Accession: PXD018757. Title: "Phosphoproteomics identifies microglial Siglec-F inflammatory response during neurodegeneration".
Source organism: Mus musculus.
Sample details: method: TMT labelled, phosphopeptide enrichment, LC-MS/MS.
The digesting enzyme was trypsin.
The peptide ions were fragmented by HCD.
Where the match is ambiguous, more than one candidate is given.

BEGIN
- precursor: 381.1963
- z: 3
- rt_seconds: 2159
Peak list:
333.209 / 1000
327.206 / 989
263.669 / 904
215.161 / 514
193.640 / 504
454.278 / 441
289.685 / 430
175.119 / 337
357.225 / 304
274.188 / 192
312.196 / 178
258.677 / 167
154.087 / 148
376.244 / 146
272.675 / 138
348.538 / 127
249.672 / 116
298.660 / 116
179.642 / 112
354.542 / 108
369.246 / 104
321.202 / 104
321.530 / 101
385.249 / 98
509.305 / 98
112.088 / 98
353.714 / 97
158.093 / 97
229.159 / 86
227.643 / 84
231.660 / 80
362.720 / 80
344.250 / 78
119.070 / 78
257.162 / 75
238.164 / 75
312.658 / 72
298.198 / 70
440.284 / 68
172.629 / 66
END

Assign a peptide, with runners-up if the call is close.
[+229.1629]-RAS[+79.9663]PM[+15.9949]VR
Estimated confidence: very strong

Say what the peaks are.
{"b3-H3PO4++": 263.669, "b1++": 193.640, "y4-CH4SO+": 454.278, "y1+": 175.119, "y3-CH4SO+": 357.225, "y2+": 274.188, "b4-H3PO4++": 312.196, "p-H3PO4+++": 348.538, "immonium R-NH3": 112.088, "y1-NH3+": 158.093, "b2++": 229.159, "y2-NH3+": 257.162, "b3++": 312.658, "b2-NH3+": 440.284}